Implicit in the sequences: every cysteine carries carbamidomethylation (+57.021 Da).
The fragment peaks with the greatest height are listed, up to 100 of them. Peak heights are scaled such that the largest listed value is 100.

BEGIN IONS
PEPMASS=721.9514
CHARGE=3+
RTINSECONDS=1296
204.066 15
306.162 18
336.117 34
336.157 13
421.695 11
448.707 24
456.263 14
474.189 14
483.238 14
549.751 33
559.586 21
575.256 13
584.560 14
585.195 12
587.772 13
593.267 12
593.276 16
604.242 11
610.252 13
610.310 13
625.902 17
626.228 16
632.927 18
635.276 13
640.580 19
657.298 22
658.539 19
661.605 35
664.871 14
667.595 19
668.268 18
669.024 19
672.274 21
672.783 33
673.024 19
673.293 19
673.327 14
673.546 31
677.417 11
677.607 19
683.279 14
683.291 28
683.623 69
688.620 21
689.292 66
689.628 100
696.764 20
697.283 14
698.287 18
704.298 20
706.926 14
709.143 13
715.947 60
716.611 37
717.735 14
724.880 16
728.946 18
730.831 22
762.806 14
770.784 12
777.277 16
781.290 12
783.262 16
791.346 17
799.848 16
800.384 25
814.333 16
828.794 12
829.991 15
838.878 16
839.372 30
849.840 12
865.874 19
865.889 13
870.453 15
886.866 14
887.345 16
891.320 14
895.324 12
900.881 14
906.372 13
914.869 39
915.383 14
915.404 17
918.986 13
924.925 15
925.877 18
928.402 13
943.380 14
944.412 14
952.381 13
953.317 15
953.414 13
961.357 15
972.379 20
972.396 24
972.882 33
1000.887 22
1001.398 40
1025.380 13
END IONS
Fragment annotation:
306.16	y2
839.37	y6
448.71	y7^2
549.75	y9^2
593.27	y10^2
657.30	y11^2
730.83	y12^2
814.33	y13^2
914.87	y16^2
610.25	y16^3
972.38	y17^2
1000.89	y18^2
667.60	y18^3
336.12	b3
865.87	y16-H3PO4^2
762.81	b15-H3PO4^2
689.29	parent-H3PO4^3
715.95	parent-H2O^3
689.63	parent-H3PO4^3+i
972.88	y17^2+i
Candidate sequences:
  YGDGGSS(+79.97)FQSTTGHCVHMR (favoured, 80%)
  YGDGGS(+79.97)SFQSTTGHCVHMR (outside chance, 20%)
From protein: Heterogeneous nuclear ribonucleoprotein H2 (HNRNPH2, P55795) | Position in protein: 276-294

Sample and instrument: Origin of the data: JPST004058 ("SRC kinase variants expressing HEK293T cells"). The sample analysed here came from Homo sapiens. The sample: strain: HEK293T; material: cell lysate; extract: TiO2 phosphopeptide enrichment. The digestion used trypsin.